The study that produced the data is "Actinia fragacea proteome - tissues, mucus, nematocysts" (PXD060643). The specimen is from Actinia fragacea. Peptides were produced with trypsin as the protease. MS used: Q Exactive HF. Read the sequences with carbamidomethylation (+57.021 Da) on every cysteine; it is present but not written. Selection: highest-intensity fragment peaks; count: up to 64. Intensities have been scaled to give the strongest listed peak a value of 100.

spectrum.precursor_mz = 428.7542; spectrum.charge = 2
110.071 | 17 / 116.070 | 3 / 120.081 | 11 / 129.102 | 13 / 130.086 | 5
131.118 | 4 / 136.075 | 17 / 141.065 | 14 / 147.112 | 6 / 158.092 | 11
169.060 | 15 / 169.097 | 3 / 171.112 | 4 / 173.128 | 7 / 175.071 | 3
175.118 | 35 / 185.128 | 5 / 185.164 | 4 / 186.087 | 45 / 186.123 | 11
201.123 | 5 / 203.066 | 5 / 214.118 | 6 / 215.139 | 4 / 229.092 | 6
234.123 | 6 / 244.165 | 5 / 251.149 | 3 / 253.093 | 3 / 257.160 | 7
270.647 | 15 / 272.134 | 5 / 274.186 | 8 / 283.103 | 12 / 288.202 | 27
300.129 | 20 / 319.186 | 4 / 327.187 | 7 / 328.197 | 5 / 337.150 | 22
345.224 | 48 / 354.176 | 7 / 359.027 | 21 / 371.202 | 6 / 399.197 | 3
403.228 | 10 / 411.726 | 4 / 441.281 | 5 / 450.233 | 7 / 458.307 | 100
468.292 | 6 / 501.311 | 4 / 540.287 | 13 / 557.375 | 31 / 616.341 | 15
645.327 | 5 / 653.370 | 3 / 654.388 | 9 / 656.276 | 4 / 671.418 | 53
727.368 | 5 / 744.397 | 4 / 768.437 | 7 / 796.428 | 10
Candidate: ANNVLAVR (99%)
Mods: none
Calculated monoisotopic mass: 855.4926 Da
Intensity explained: 57%
Cleavages seen: 6 of 7
Source protein: C3 and PZP-like alpha-2-macroglobulin domain-containing protein 8 (LOC116306501, A0A6P8J4K2)
Residues: 1602-1609
Ion assignments:
m/z 158.092: a(2)
m/z 169.060: b(2)-NH3
m/z 171.112: int AV
m/z 175.118: y(1)
m/z 185.128: int LA
m/z 186.087: b(2)
m/z 186.123: int NV-CO
m/z 214.118: int NV
m/z 229.092: int NN
m/z 257.160: y(2)-NH3
m/z 272.134: a(3)
m/z 274.186: y(2)
m/z 283.103: b(3)-NH3
m/z 300.129: b(3)
m/z 328.197: y(3)-NH3
m/z 345.224: y(3)
m/z 371.202: a(4)
m/z 399.197: b(4)
m/z 441.281: y(4)-NH3
m/z 458.307: y(4)
m/z 557.375: y(5)
m/z 654.388: y(6)-NH3
m/z 671.418: y(6)
m/z 768.437: y(7)-NH3